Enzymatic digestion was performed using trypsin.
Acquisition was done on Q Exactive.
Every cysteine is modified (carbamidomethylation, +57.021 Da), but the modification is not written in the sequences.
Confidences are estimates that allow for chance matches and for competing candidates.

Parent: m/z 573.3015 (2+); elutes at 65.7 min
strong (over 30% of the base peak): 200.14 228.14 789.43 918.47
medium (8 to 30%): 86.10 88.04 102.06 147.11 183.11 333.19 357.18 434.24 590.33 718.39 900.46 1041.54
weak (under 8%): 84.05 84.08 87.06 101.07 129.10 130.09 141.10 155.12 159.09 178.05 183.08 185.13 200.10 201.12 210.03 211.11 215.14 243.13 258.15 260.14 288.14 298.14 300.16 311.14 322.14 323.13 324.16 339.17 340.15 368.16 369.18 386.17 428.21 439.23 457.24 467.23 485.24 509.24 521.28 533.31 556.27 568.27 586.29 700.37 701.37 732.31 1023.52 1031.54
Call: NLEAQGVTWK (confidence 0.99)
Modified residues: none | Chemical formula: C51H80N14O16 | Calculated mass: 1144.5877 Da | Precursor error: +0.7 ppm | Intensity explained: 81% | Measured neutral mass: 1144.588 Da
Peak assignments:
  147.11 y1
  333.19 y2
  434.24 y3
  533.31 y4
  590.33 y5
  718.39 y6
  789.43 y7
  918.47 y8
  228.14 b2
  357.18 b3
  428.21 b4
  556.27 b5
  129.10 y1-H2O
  130.09 y1-NH3
  701.37 y6-NH3
  900.46 y8-H2O
  211.11 b2-NH3
  339.17 b3-H2O
  340.15 b3-NH3
  87.06 a1
  200.14 a2
  183.11 internal VT-H2O
  200.10 internal AQ
  201.12 internal VT
  215.14 internal LE-CO
  243.13 internal LE
  258.15 internal GVT
  260.14 internal TW-CO
  288.14 internal TW
  386.17 internal EAQG
  84.05 imm. E-H2O
  84.08 imm. K-NH3
  86.10 imm. L/I
  101.07 imm. Q
  102.06 imm. E
  159.09 imm. W